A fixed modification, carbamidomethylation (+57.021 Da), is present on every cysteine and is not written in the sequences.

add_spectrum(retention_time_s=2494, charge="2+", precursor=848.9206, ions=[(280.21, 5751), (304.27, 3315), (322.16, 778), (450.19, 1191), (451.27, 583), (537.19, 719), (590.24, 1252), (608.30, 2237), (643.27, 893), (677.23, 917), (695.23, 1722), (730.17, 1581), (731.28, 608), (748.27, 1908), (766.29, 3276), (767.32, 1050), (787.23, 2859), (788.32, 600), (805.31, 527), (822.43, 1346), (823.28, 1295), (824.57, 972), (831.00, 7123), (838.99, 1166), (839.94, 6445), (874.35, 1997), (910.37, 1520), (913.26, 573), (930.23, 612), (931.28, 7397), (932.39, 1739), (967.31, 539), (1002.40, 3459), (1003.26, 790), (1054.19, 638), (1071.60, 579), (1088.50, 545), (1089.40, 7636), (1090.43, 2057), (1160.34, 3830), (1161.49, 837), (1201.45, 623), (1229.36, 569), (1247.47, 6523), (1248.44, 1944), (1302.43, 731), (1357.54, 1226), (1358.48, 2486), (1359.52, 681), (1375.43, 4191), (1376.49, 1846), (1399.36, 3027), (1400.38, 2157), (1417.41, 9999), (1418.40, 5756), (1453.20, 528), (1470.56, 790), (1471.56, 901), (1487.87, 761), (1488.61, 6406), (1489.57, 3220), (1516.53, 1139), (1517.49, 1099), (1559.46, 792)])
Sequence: HALQSASAGSGSFTDVR(+6), firm, 99%
Molecular formula: C64[13C]6H111N23O26
Monoisotopic mass: 1695.8272 Da
Error: -0.3 ppm
Share of listed intensity explained: 82%
From protein: Fibronectin (Fn1, P11276)
Observed mass: 1695.827 Da
Order not fixed by the main ion series: H1-A2
Assignments:
b15+ 1417.41
y11+ 1089.40
y9+ 931.28
y13+ 1247.47
precursor-H2O++ 839.94
y15+ 1488.61
b15+ isotope 1418.40
y2+ 280.21
y14+ 1375.43
y12+ 1160.34
y10+ 1002.40
b8+ 766.29
y15+ isotope 1489.57
y7+ 787.23
y14-NH3+ 1358.48
b6+ 608.30
y11+ isotope 1090.43
y8+ 874.35
y13+ isotope 1248.44
b8-H2O+ 748.27
y14+ isotope 1376.49
y9+ isotope 932.39
b7+ 695.23
y6+ 730.17
b10+ 910.37
b6-H2O+ 590.24
y14-H2O+ 1357.54
b4+ 450.19
b16+ 1516.53
b16+ isotope 1517.49
b8+ isotope 767.32
b7-H2O+ 677.23
y15-NH3+ 1471.56
y5+ 643.27
y12+ isotope 1161.49
y15-H2O+ 1470.56
y10+ isotope 1003.26
b3+ 322.16
b14+ 1302.43
b5+ 537.19
y14-NH3+ isotope 1359.52
b13+ 1201.45
y6+ isotope 731.28
y7+ isotope 788.32
y9-H2O+ 913.26
y13-H2O+ 1229.36
b11+ 967.31
b9-H2O+ 805.31

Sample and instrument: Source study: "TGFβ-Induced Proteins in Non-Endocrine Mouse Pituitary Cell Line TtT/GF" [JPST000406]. Taxon: Mus musculus. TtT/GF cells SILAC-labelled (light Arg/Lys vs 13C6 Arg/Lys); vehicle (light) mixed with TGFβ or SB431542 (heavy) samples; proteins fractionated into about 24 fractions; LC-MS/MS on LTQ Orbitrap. Sample conditions: strain: TtT/GF; material: cultured cells; silac mix: vehicle (light) and TGFβ (heavy); fraction: fraction 12. Enzymatic digestion was performed using trypsin. Instrument = LTQ Orbitrap. Fragment tolerance: 0.5 m/z.